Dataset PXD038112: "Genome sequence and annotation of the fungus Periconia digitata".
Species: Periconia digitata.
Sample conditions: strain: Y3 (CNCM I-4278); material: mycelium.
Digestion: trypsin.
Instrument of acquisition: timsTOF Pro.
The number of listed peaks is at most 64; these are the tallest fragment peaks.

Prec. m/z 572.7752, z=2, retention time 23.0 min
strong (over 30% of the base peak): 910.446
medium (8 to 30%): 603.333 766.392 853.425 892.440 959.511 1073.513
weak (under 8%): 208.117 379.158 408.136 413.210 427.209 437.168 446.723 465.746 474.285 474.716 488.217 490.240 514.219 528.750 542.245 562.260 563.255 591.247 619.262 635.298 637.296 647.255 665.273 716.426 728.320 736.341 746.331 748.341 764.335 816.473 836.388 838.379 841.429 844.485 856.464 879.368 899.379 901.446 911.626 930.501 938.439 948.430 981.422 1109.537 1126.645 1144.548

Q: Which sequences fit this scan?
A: AYGSYEDLVK
Conf.: 99%
Not ruled out: none found

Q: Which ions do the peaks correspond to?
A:
mz,ion
379.16,b4
408.14,internal YED
427.21,y7^2
446.72,y8-H2O^2
474.29,y4
528.75,y9-NH3^2
603.33,y5
766.39,y6
836.39,y7-NH3
853.43,y7
892.44,y8-H2O
899.38,b8
910.45,y8
1073.51,y9
1144.55,p

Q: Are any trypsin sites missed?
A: No.